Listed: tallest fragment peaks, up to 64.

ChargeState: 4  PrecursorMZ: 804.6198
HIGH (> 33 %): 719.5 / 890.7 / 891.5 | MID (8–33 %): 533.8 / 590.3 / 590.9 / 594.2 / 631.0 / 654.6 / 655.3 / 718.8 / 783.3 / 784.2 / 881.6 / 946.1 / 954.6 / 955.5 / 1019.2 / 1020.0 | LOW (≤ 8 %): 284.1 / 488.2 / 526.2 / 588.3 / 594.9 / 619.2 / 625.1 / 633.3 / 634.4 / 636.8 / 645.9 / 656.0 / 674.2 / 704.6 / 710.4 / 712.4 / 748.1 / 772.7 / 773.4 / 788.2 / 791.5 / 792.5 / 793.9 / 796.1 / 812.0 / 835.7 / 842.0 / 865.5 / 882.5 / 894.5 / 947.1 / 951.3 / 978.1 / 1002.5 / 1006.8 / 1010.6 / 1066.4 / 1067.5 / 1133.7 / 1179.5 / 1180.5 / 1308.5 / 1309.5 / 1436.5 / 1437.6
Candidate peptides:
1. NLHM(ox)AEAPADLEQPTSSFHVGTC(cam)FANAQR (confidence 0.98)
Mass error: -1.8 ppm; Explained intensity: 49%; Backbone bonds with an ion: 9 of 28; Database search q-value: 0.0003; Protein match: Laminin subunit alpha-2 (LAMA2, P24043); Protein positions: 2912-2940; Species: Homo sapiens; Observed mass: 3214.450 Da; Order not fixed by the main ion series: N1-E6, P8-D10, S16-A25, N26-R29
Interpreted peaks:
  488.2 y4+
  533.8 b10++
  590.3 b11++
  594.2 y16+++
  631.0 y11++ or y17-H2O+++
  654.6 b12++
  712.4 b6+
  718.8 b13++
  783.3 b7+
  791.5 y14++
  842.0 y15++
  881.6 y16-H2O++
  890.7 y16++
  954.6 y17++
  1019.2 y18++
  1066.4 b10+
  1067.5 b10+ iso1
  1179.5 b11+
  1308.5 b12+
  1309.5 b12+ iso1
  1436.5 b13+
  1437.6 b13+ iso1

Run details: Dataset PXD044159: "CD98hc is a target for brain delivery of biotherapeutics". The sample analysed here came from Homo sapiens. The proteins underwent trypsin digestion. Peptides were fragmented with CID and the spectra were recorded on Orbitrap Fusion. The fragment scans are low resolution (about ±0.5 m/z).